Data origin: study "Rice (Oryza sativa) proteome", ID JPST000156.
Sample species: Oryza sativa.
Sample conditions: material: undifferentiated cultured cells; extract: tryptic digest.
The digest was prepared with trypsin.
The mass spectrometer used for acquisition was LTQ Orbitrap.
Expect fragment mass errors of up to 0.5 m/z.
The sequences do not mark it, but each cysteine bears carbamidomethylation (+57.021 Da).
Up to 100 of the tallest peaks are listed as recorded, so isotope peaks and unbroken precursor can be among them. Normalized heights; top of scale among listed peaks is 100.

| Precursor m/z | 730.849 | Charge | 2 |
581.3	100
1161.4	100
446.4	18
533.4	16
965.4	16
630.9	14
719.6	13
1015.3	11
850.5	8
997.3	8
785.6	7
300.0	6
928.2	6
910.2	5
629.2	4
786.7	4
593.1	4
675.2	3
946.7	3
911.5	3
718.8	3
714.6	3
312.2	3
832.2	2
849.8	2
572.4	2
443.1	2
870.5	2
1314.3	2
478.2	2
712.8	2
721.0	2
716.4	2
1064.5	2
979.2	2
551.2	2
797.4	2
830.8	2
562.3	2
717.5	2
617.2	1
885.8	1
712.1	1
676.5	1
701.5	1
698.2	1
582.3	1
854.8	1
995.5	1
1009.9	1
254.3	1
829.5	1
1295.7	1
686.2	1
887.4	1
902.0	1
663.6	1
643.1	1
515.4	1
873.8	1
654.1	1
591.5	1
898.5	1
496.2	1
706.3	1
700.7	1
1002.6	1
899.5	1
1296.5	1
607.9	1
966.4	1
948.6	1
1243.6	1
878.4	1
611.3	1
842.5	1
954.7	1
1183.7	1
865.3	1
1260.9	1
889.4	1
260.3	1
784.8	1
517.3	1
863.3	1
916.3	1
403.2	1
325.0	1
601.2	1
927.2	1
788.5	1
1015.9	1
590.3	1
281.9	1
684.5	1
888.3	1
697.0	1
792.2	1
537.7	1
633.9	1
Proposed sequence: EAVPVDMWSPAMK
Probability correct: 99%
Modifications: none
Formula: C65H101N15O19S2
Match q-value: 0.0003
Protein: Anaerobic nitrite reductase NSHB2 (NSHB2, O04985)
Precursor neutral mass: 1459.683 Da
Assignments: 300.0 b3 | 446.4 y4 | 478.2 b5-H2O | 533.4 y5 | 572.4 y10-H2O++ | 581.3 y10++ | 593.1 b6-H2O | 630.9 y11++ | 719.6 y6 | 832.2 y7-H2O | 850.5 y7 | 928.2 b8 | 965.4 y8 | 966.4 y8 M+1 | 997.3 b9-H2O | 1015.3 b9 | 1161.4 y10